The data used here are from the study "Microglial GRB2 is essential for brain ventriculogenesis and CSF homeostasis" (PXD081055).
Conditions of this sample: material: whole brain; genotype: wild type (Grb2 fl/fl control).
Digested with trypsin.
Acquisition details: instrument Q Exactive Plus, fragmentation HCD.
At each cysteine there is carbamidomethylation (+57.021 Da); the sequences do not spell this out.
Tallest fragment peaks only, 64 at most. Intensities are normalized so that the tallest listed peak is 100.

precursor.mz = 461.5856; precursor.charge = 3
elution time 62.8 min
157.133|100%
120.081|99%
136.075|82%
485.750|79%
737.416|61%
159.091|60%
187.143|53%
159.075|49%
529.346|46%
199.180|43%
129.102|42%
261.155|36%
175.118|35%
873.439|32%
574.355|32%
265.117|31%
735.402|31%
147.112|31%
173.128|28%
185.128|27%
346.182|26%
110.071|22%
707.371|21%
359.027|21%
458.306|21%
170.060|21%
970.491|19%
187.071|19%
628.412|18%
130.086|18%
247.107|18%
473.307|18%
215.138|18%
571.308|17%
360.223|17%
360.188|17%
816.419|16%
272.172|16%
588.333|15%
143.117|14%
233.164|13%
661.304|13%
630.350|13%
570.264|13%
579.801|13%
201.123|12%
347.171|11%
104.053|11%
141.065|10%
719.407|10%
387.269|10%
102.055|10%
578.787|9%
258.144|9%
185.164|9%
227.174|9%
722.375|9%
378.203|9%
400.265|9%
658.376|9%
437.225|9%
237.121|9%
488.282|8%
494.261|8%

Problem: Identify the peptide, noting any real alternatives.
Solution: IIWPGGETEKPR
Certainty: 99%
Other contenders: n/a

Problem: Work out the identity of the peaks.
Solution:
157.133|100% n/a
120.081|99% n/a
136.075|82% n/a
485.750|79% y9^2
737.416|61% n/a
159.091|60% immonium W
187.143|53% n/a
159.075|49% n/a
529.346|46% n/a
199.180|43% a2
129.102|42% n/a
261.155|36% n/a
175.118|35% y1
873.439|32% y8
574.355|32% n/a
265.117|31% n/a
735.402|31% n/a
147.112|31% n/a
173.128|28% n/a
185.128|27% n/a
346.182|26% n/a
110.071|22% n/a
707.371|21% n/a
359.027|21% n/a
458.306|21% n/a
170.060|21% n/a
970.491|19% y9
187.071|19% n/a
628.412|18% n/a
130.086|18% n/a
247.107|18% n/a
473.307|18% n/a
215.138|18% n/a
571.308|17% n/a
360.223|17% n/a
360.188|17% n/a
816.419|16% y7
272.172|16% y2
588.333|15% n/a
143.117|14% n/a
233.164|13% n/a
661.304|13% n/a
630.350|13% y5
570.264|13% n/a
579.801|13% n/a
201.123|12% n/a
347.171|11% n/a
104.053|11% n/a
141.065|10% n/a
719.407|10% n/a
387.269|10% n/a
102.055|10% immonium E
578.787|9% y10^2
258.144|9% n/a
185.164|9% n/a
227.174|9% b2
722.375|9% n/a
378.203|9% n/a
400.265|9% y3
658.376|9% n/a
437.225|9% y8^2
237.121|9% n/a
488.282|8% n/a
494.261|8% n/a

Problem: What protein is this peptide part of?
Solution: Glutamate receptor ionotropic, NMDA 1 (Grin1, P35438), residues 379 to 390.

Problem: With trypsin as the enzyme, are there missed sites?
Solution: None were missed.

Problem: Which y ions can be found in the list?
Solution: y1, y2, y3, y5, y7, y8, y9 and y10.

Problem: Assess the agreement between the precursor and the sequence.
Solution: The error is -0.3 ppm relative to the theoretical m/z of 461.5857.